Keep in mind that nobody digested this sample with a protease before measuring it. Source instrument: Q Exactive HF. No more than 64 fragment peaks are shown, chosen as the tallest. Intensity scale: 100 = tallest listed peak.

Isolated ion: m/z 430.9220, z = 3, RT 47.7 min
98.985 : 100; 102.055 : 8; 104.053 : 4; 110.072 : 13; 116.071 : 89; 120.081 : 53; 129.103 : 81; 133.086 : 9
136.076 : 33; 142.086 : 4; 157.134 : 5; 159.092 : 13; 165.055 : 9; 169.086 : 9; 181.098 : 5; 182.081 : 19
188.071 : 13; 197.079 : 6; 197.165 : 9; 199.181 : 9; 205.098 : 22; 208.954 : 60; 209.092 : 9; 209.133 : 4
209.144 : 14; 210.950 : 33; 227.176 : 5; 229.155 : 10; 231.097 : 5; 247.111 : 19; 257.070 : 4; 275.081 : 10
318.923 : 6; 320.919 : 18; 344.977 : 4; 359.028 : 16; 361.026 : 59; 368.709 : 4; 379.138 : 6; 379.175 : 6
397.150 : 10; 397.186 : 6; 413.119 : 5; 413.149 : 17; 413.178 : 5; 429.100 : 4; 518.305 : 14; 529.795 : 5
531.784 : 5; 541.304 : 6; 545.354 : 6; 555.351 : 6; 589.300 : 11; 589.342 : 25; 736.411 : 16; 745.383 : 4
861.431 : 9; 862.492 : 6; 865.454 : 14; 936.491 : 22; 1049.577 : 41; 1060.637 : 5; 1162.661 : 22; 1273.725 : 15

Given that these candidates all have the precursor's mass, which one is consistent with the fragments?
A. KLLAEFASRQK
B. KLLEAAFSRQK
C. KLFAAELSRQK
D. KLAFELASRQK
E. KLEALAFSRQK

It is A, KLLAEFASRQK. Matched b and y fragment ions: 9 for A, 7 for B, 3 for C, 4 for D and 6 for E.

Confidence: 99%
Peaks accounted for:
129.103,y1-H2O
120.081,immonium F
1049.577,y9
589.342,y5
936.491,y8
1162.661,y10
736.411,y6
865.454,y7
518.305,y4
102.055,immonium E
555.351,b5
368.709,y6²⁺